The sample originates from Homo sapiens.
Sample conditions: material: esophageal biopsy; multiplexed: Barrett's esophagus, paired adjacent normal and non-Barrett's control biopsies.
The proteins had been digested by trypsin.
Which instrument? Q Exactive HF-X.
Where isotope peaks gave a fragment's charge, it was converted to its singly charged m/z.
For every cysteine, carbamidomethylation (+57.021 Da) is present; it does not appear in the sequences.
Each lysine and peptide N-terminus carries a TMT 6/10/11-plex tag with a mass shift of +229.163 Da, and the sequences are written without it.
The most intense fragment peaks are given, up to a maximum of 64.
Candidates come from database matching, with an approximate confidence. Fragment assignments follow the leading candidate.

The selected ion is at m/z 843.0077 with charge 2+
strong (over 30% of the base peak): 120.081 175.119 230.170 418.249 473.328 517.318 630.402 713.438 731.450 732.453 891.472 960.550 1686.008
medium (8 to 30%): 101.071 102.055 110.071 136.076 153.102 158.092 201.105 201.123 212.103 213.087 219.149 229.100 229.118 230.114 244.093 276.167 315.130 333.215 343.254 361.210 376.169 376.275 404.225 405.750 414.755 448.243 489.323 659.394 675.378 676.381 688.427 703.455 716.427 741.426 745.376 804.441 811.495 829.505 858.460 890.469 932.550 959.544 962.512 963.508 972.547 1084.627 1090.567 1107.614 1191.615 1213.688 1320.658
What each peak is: y1 +K 376.275, y2 +P 473.328, b1 +M 361.210, b2 +S 448.243, b5 +PEA 745.376, b6 +L 858.460, b8 +IL 1084.627, a1 333.215, imm(Q) 101.071, imm(E) 102.055, whole tag 230.170
Peptide call: MSPEALILQPK
Match confidence: strong
Mods: only the fixed ones; Molecular formula: C71[13C]8H135N15[15N]2O20S; Monoisotopic mass: 1683.9999 Da; Precursor mass error: +0.6 ppm; Share of listed intensity explained: 20%; Bonds covered: 7 of 10; Source protein: TBC1 domain family member 22A (TBC1D22A, Q8WUA7); Protein positions: 287-297; Measured neutral mass: 1684.001 Da; Residues the ladder does not order: P3-A5